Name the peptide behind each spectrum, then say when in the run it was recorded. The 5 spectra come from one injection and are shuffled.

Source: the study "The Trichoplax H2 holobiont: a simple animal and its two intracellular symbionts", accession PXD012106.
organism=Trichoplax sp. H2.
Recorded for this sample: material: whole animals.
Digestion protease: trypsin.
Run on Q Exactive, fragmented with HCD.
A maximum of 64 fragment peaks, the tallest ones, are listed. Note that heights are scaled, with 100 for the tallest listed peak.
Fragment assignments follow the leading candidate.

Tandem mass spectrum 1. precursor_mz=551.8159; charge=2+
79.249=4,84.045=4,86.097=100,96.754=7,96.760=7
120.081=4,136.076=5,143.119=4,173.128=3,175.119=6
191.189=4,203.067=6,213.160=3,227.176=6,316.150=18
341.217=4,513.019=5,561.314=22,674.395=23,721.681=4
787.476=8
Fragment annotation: y1 (175.119); y4 (561.314); y5 (674.395); y6 (787.476); b2 (203.067); b3 (316.150); int IL (227.176); imm. L/I (86.097)
What it could be:
1) SDILLWVTR | 0.99
Recorded at 280.5 min

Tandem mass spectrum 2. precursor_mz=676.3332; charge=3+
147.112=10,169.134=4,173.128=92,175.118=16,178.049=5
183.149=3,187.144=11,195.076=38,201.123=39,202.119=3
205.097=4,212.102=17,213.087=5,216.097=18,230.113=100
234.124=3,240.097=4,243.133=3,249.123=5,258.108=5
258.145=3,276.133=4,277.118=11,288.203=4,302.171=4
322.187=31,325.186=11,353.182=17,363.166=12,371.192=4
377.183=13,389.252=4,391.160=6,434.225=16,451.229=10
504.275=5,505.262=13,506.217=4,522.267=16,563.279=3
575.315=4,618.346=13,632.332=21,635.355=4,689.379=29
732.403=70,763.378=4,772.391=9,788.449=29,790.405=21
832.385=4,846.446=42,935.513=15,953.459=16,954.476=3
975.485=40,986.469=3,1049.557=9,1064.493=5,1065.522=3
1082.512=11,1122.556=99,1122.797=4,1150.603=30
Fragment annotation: y1 (175.118); y2 (288.203); y3 (389.252); y4 (504.275); y5 (575.315); y6 (632.332); y8 (790.405); y9 (953.459); y10 (1082.512); y14^2 (763.378); b2 (258.108); b3 (371.192); b7 (832.385); y8-H2O (772.391); y10-H2O (1064.493); b2-H2O (240.097); b3-H2O (353.182); a2 (230.113); int GTG (216.097)
What it could be:
1) EQIMTQTIEYGTGADTLR | 0.99
Probable second peptide in the scan: TVTNFVALATGEK [z=2] - y1 (147.112); b2 (201.123); b3 (302.171); y4 (434.225); y5 (505.262); b5 (563.279); y6 (618.346); y7 (689.379); y8 (788.449); y9 (935.513); y10 (1049.557); y11 (1150.603)
Recorded at 218.7 min

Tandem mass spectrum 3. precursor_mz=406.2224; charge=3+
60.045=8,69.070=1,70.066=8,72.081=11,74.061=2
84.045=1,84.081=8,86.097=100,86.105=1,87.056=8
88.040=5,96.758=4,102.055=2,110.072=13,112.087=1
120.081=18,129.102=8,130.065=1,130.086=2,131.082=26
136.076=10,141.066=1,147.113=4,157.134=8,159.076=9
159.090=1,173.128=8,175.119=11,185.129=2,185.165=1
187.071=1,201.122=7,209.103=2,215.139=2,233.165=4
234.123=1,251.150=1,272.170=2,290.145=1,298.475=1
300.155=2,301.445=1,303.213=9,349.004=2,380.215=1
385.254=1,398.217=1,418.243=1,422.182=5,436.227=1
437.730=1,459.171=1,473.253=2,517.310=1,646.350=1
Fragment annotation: y1 (175.119); y2 (303.213); y3 (418.243); y4 (517.310); y5 (646.350); y6^2 (380.215); y7^2 (437.730); y8^2 (473.253); b2 (159.076); b2-H2O (141.066); a1 (60.045); a2 (131.082); int AI-CO (157.134); int AI (185.129); int AD (187.071); int IAD (300.155); imm. V (72.081); imm. E-H2O (84.045); imm. K-NH3 (84.081); imm. L/I (86.097); imm. D (88.040); imm. E (102.055); imm. R-NH3 (112.087)
What it could be:
1) SAIADIEVDKR | 0.99
Recorded at 97.0 min

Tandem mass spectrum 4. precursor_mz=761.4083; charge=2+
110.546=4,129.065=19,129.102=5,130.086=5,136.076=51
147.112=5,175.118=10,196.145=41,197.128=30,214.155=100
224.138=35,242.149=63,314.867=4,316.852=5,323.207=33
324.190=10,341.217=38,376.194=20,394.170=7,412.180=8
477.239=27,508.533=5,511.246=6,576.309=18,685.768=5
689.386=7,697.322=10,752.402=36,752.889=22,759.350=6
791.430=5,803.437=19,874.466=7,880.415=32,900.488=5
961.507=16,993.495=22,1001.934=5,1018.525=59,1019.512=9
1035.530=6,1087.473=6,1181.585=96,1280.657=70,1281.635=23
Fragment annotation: y1 (175.118); y4 (376.194); y5 (477.239); y6 (576.309); y7 (689.386); y8 (803.437); y9 (874.466); y10 (961.507); y11 (1018.525); y12 (1181.585); y13 (1280.657); b2 (242.149); b3 (341.217); b2-H2O (224.138); b3-H2O (323.207); b3-NH3 (324.190); a2 (214.155); precursor-H2O^2 (752.402); precursor-NH3^2 (752.889); imm. Y (136.076)
What it could be:
1) QIVYGSANIVTGGSR | 0.99
Recorded at 154.2 min

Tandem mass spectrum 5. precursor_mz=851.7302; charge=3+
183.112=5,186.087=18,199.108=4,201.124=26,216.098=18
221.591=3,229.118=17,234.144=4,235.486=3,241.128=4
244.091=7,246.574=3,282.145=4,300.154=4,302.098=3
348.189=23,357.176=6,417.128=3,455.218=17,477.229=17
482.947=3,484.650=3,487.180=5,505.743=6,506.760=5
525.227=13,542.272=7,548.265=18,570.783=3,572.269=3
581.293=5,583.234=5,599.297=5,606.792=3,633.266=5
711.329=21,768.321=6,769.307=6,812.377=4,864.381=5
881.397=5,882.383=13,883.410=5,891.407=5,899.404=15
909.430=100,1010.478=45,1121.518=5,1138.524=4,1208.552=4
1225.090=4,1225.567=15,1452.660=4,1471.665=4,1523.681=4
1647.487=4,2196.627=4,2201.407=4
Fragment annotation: y2 (234.144); y4 (348.189); y5 (477.229); y6 (548.265); y7 (711.329); y8 (812.377); y9 (909.430); y9^2 (455.218); y10 (1010.478); y10^2 (505.743); y11 (1138.524); y12 (1225.567); b2 (229.118); b3 (300.154); b9 (899.404); y11-NH3 (1121.518); y12-NH3 (1208.552); y16-H2O (1523.681); b3-H2O (282.145); b5-H2O (525.227); b6-NH3 (583.234); b8-H2O (768.321); b9-H2O (881.397); b9-NH3 (882.383); a2 (201.124); int AN (186.087); int TP (199.108); int SQ (216.098); int NE (244.091); int EGD (302.098); int GDAL (357.176)
What it could be:
1) EVANEGDALIAGGMSQTPTYAEGGSK | 0.99
Recorded at 219.2 min